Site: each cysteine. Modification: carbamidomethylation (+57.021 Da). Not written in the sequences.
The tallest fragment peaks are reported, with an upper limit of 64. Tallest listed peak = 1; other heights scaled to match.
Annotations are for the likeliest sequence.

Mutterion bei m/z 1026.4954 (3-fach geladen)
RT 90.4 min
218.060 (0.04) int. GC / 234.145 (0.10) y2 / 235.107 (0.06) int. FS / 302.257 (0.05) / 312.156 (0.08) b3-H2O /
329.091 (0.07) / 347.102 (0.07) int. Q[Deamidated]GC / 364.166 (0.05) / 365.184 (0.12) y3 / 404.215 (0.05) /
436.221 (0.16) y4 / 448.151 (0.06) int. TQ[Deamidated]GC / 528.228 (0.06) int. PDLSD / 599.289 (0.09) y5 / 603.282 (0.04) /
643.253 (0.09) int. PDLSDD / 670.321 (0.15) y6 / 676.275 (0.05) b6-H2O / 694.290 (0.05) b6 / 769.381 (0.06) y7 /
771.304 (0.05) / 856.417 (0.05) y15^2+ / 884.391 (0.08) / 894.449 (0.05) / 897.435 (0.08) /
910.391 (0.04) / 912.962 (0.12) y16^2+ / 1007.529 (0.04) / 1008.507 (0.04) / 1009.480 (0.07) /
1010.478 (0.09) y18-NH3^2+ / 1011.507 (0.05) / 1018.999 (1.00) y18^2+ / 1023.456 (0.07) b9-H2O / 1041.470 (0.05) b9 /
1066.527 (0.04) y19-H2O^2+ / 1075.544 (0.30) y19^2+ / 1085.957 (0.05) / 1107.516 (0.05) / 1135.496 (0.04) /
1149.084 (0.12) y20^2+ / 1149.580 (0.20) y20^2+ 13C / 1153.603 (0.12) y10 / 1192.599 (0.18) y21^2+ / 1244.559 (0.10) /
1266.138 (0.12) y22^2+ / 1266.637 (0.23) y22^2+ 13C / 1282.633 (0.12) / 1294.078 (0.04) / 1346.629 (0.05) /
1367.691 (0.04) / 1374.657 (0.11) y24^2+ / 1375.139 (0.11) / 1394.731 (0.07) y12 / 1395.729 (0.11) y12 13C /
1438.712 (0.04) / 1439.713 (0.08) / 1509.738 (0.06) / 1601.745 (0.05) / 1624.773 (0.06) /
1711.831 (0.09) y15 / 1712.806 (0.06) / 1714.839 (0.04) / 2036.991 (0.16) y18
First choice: VTQ[Deamidated]GCFSFLPDLSDDQIKQQVAYAMSK
Estimated confidence: probable
Could also be: VTQGCFSFLPDLSDDQIKQQVAYAMSK selected as M+1, outside chance
Modifications: deamidation on Q3
Formula: C135H209N33O45S2
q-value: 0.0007
Organism: Ectocarpus siliculosus

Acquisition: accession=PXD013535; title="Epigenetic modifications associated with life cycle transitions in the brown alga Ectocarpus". The sample comes from Ectocarpus siliculosus. Experimental condition: strain: Ec32; material: histones from isolated nuclei; extract: acid-extracted histones, SDS-PAGE gel band, protease digest. Protease for the digest: trypsin. Which instrument and fragmentation? Q Exactive HF-X and HCD.